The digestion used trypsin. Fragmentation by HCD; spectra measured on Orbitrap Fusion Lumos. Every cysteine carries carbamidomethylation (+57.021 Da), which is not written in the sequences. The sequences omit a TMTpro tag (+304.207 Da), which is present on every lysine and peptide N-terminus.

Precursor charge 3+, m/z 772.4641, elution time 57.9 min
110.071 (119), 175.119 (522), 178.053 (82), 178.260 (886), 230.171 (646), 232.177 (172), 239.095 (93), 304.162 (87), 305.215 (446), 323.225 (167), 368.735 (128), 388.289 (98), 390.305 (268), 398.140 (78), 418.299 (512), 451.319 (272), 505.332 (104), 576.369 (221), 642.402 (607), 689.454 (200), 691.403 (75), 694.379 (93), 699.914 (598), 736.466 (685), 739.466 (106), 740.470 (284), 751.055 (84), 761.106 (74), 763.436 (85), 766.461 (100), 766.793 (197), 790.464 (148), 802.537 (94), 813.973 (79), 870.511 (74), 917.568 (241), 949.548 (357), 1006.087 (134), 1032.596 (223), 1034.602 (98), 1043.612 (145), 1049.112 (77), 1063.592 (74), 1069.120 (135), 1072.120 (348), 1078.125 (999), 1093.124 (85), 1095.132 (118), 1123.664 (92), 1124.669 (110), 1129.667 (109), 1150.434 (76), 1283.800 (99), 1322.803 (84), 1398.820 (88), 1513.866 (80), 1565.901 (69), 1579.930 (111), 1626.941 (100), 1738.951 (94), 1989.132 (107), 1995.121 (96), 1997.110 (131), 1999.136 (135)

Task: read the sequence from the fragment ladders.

A precursor at m/z 772.4641 with charge 3+ means a neutral mass of 2314.370 Da.

Beginning at water plus a proton (19.018), read the y ions from the C-terminus:
y1 175.119: +156.101 = R
y2 304.162: +129.043 = E
y3 736.466: +432.304 = K(+304.21)
y5 1283.800: +547.334 = a gap that fits D + K(+304.21) (order open)
y6 1398.820: +115.020 = D
y7 1513.866: +115.046 = D
y8 1626.941: +113.075 = L/I
Subtract the last y ion from the whole peptide (MH+): 688.44 = a gap, left open

b-ion ladder, read starting at the N-terminus, from a single proton (1.007):
b1 418.299: +417.292 = L/I with the terminal +304.21
b2 505.332: +87.033 = S
b3 576.369: +71.037 = A
b4 689.454: +113.085 = L/I
b5 802.537: +113.083 = L/I
b6 917.568: +115.031 = D
b7 1032.596: +115.028 = D
b9 1579.930: +547.334 = a gap that fits D + K(+304.21) (order open)
Subtract the last b ion from the whole peptide (MH+, less water): 717.44 = a gap, left open

These steps get as far as LSALLDD<gap 547.334>KER, leaving the gaps open. Mass does not tell L from I, so L stands for either.

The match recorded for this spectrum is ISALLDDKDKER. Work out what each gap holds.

Gap 547.334 -> K[TMTpro]D (547.329)
The peptide's calculated mass is 2314.368 Da.

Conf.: 0.99
Marked peaks: y(3) at 736.466 | y(5)++ at 642.402 | y(6)++ at 699.914 | y(1) at 175.119 | b(1) at 418.299 | whole tag at 305.215 | y(11)++ at 949.548 | a(1) at 390.305 | b(6) at 917.568 | b(7) at 1032.596 | b(3) at 576.369 | b(4) at 689.454 | prec-NH3+++ at 766.793 | b(9)++ at 790.464 | y(3)++ at 368.735 | b(9) at 1579.930 | b(2) at 505.332 | y(8) at 1626.941 | prec-H2O+++ at 766.461 | y(5) at 1283.800 | b(5) at 802.537 | y(6) at 1398.820 | y(2) at 304.162 | y(7) at 1513.866 | y(8)++ at 813.973 | y(6)-NH3++ at 691.403 | y(9)++ at 870.511